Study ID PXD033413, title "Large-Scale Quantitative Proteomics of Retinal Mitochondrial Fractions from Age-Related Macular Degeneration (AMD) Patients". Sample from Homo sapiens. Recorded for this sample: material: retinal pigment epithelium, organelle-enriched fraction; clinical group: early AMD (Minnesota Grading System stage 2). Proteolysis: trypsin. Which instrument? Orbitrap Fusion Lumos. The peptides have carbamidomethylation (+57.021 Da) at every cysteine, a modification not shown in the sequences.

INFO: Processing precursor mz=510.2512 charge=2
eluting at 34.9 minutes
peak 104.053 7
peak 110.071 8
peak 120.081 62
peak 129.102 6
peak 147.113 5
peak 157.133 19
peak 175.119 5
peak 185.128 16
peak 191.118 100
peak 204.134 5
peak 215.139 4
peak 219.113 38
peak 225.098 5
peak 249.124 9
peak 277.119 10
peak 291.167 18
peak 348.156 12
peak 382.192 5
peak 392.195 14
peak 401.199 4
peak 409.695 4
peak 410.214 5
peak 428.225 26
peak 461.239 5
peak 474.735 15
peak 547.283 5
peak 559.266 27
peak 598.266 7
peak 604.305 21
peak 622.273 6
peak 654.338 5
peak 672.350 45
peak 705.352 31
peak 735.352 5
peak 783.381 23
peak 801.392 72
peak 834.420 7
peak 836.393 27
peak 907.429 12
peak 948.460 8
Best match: AFELMHSGK
Reliability: 0.99
Modified residues: none
Formula: C45H70N12O13S
Calculated monoisotopic mass: 1018.4906 Da
Error: -2.7 ppm
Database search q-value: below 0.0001
Source protein: Alcohol dehydrogenase class-3 (ADH5, P11766)
Taxon: Homo sapiens
Order not fixed by the main ion series: none
Peak labels: 104.053 Imm-M; 110.071 Imm-H; 120.081 Imm-F; 129.102 y1-H2O; 147.113 y1; 191.118 a2; 204.134 y2; 219.113 b2; 225.098 int HS; 249.124 int FE-CO; 277.119 int FE; 291.167 y3; 348.156 b3; 382.192 int LMH; 392.195 y7-H2O²⁺; 401.199 y7²⁺; 410.214 y4-H2O; 428.225 y4; 461.239 b4; 474.735 y8²⁺; 559.266 y5; 654.338 y6-H2O; 672.350 y6; 783.381 y7-H2O; 801.392 y7; 948.460 y8